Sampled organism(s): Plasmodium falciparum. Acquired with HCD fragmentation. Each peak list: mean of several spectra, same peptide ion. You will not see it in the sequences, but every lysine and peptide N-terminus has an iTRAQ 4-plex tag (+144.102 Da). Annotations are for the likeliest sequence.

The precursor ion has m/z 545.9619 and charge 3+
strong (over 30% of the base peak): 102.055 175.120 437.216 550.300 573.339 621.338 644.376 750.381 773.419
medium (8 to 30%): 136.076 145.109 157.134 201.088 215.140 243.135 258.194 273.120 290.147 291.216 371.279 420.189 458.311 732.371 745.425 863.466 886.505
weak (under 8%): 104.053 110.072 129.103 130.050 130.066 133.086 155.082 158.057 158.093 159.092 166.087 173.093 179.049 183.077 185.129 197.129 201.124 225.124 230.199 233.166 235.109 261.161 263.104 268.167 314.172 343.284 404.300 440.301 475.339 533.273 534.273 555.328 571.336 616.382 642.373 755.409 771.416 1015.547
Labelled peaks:
* 175.120 = y1 +R
* 290.147 = y2 +D
* 437.216 = y3 +F
* 550.300 = y4 +I
* 621.338 = y5 +A
* 750.381 = y6 +E
* 863.466 = y7 +L
* 258.194 = b1 +L
* 371.279 = b2 +I
* 458.311 = b3 +S
* 573.339 = b4 +D
* 644.376 = b5 +A
* 773.419 = b6 +E
* 886.505 = b7 +L
* 1015.547 = b8 +E
* 158.093 = y1-NH3
* 273.120 = y2-NH3
* 420.189 = y3-NH3
* 533.273 = y4-NH3
* 732.371 = y6-H2O
* 440.301 = b3-H2O
* 555.328 = b4-H2O
* 755.409 = b6-H2O
* 230.199 = a1
* 343.284 = a2
* 616.382 = a5
* 745.425 = a6
* 157.134 = int(AI-CO)
* 173.093 = int(AE-CO)
* 183.077 = int(AE-H2O)
* 185.129 = int(AI)
* 201.088 = int(AE)
* 201.124 = int(IS)
* 215.140 = int(EL-CO)
* 225.124 = int(EL-H2O)
* 233.166 = int(IF-CO)
* 235.109 = int(FD-CO)
* 243.135 = int(EL)
* 261.161 = int(IF)
* 263.104 = int(FD)
* 314.172 = int(AEL)
* 102.055 = imm. E
* 145.109 = cleaved tag
Rank 1: LISDAELEAIFDR, almost certain, 99%
Calculated mass: 1634.8637 Da
Share of listed intensity explained: 89%
Bonds covered: 12 of 12
Order not shown by the fragments: none